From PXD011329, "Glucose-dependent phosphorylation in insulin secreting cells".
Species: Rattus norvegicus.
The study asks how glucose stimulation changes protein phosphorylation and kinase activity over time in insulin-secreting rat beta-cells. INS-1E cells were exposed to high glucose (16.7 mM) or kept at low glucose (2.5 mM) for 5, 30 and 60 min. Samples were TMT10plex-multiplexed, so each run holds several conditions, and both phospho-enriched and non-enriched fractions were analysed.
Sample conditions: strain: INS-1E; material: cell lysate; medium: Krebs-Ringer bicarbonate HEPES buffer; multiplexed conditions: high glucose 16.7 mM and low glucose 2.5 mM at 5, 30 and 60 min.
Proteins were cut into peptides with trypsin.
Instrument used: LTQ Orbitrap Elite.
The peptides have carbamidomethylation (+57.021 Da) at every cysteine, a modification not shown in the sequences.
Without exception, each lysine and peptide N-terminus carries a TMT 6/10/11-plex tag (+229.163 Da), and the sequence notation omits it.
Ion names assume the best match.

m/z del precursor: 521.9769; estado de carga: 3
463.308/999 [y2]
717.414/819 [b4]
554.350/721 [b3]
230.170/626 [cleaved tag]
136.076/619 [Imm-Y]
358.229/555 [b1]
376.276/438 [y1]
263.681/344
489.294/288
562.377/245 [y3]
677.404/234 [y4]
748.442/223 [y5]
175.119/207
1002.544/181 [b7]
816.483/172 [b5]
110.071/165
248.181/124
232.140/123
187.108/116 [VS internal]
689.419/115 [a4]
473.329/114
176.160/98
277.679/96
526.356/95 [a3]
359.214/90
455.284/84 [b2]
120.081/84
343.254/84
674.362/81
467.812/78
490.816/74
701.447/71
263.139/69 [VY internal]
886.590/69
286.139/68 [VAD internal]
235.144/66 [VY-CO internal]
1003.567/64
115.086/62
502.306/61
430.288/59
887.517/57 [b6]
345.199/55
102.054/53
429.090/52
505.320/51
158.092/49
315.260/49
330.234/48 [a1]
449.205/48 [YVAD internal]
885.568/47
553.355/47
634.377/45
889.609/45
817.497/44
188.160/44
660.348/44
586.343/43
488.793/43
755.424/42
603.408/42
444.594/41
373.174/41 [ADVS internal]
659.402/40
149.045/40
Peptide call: QPVYVADVSK, 99%
Modified residues: only the fixed ones
Elemental formula: C66[13C]8H120N14[15N]2O20
Calculated mass: 1562.9074 Da
Precursor mass error: +0.9 ppm
Share of listed intensity explained: 66%
Backbone bonds with an ion: 9 of 9
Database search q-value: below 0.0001
Protein: NADH dehydrogenase [ubiquinone] 1 alpha subcomplex subunit 9, mitochondrial (Ndufa9, Q5BK63)
Precursor neutral mass: 1562.909 Da